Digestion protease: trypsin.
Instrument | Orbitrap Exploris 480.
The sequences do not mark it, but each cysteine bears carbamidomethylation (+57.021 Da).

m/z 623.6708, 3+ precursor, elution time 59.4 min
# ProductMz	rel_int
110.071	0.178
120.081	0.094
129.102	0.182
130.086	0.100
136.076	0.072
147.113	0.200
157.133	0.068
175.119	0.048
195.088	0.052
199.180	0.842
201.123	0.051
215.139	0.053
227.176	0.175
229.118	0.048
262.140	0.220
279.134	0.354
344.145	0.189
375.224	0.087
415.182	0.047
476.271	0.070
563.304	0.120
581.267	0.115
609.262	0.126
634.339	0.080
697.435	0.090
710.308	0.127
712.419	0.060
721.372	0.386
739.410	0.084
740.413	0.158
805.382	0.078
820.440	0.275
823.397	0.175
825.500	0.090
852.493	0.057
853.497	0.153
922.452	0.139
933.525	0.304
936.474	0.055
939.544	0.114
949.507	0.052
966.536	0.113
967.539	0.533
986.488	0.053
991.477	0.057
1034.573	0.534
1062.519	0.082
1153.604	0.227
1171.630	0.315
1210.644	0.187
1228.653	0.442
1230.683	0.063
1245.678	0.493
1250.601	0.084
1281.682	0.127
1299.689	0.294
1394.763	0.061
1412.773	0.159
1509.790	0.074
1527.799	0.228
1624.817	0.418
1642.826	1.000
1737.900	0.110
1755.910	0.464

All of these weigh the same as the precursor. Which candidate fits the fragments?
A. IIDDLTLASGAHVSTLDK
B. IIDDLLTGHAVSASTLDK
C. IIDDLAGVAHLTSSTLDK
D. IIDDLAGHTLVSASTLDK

Option D, IIDDLAGHTLVSASTLDK.

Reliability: 99%
Assigned peaks: 110.071 (imm(H)) | 129.102 (y1-18) | 130.086 (y1-17) | 147.113 (y1) | 195.088 (int GH) | 199.180 (a2) | 201.123 (int ID-28) | 215.139 (int TL) | 227.176 (b2) | 229.118 (int ID) | 262.140 (y2) | 344.145 (int IDD) | 375.224 (y3) | 415.182 (int DDLA) | 476.271 (y4) | 563.304 (y5) | 634.339 (y6) | 721.372 (y7) | 820.440 (y8) | 933.525 (y9) | 936.474 (b9) | 1034.573 (y10) | 1171.630 (y11) | 1210.644 (y12-18) | 1228.653 (y12) | 1281.682 (y13-18) | 1299.689 (y13) | 1394.763 (y14-18) | 1412.773 (y14) | 1509.790 (y15-18) | 1527.799 (y15) | 1624.817 (y16-18) | 1642.826 (y16) | 1737.900 (y17-18) | 1755.910 (y17)